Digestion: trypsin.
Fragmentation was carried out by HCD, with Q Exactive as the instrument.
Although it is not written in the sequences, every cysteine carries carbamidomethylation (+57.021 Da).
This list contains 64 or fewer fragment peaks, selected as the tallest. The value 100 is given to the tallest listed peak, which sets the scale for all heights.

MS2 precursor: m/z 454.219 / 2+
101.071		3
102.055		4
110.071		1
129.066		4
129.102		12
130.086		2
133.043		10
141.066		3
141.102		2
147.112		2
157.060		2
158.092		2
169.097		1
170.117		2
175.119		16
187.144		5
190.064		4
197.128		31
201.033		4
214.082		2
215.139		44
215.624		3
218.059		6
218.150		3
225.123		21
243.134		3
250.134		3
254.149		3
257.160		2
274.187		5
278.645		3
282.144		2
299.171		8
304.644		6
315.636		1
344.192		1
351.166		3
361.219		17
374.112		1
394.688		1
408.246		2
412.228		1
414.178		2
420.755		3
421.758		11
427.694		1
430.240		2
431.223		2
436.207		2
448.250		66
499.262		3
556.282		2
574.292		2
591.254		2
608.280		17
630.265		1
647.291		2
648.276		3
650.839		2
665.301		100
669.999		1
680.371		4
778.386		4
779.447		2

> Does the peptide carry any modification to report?
No modification to report.

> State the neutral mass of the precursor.
906.423 Da, the result of (m/z minus 1.00728) times 2.

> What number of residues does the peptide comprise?
It contains 8 residues.

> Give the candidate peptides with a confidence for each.
ELGCSSVR
How sure: 0.99

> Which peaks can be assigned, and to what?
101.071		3 unknown
102.055		4 a1
110.071		1 unknown
129.066		4 unknown
129.102		12 unknown
130.086		2 unknown
133.043		10 immonium C(cam)
141.066		3 unknown
141.102		2 unknown
147.112		2 unknown
157.060		2 unknown
158.092		2 y1-NH3
169.097		1 unknown
170.117		2 unknown
175.119		16 y1
187.144		5 unknown
190.064		4 int. GC-CO
197.128		31 unknown
201.033		4 unknown
214.082		2 unknown
215.139		44 a2
215.624		3 y4-H2O++
218.059		6 int. GC
218.150		3 unknown
225.123		21 b2-H2O
243.134		3 b2
250.134		3 unknown
254.149		3 unknown
257.160		2 y2-NH3
274.187		5 y2
278.645		3 unknown
282.144		2 b3-H2O
299.171		8 unknown
304.644		6 y5++
315.636		1 unknown
344.192		1 y3-NH3
351.166		3 unknown
361.219		17 y3
374.112		1 unknown
394.688		1 unknown
408.246		2 unknown
412.228		1 unknown
414.178		2 unknown
420.755		3 unknown
421.758		11 unknown
427.694		1 unknown
430.240		2 y4-H2O
431.223		2 y4-NH3
436.207		2 unknown
448.250		66 y4
499.262		3 unknown
556.282		2 unknown
574.292		2 unknown
591.254		2 y5-NH3
608.280		17 y5
630.265		1 unknown
647.291		2 y6-H2O
648.276		3 y6-NH3
650.839		2 unknown
665.301		100 y6
669.999		1 unknown
680.371		4 unknown
778.386		4 y7
779.447		2 unknown